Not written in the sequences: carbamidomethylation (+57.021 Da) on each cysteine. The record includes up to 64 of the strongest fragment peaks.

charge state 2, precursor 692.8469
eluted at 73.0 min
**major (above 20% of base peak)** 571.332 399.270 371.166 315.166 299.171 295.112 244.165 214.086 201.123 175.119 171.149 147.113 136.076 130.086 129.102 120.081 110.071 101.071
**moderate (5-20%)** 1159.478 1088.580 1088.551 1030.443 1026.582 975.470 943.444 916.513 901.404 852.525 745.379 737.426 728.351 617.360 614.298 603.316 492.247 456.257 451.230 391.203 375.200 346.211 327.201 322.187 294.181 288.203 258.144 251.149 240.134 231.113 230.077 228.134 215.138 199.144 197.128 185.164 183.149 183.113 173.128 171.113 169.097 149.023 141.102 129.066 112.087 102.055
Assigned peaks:
- y1, 147.113
- y2, 244.165
- y3, 391.203
- y4, 492.247
- y8, 916.513
- b2, 295.112
- y1-H2O, 129.102
- y1-NH3, 130.086
- y3-CH4SO, 327.201
- y10-CH4SO, 1026.582
- b2-CH4SO, 231.113
- imm(F), 120.081
Suggested sequence: FM(+15.99)SSPTLLTM(+15.99)PK, confident
Modifications: oxidation on M2 and oxidation on M10
Monoisotopic mass: 1383.6778 Da
Intensity explained: 26%
Cleavages seen: 6 of 11
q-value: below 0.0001

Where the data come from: organism=Schistosoma mansoni. Recorded for this sample: material: male posterior third (back end); time: adult, 45 days after mouse infection; sex: male. Cleavage enzyme: trypsin.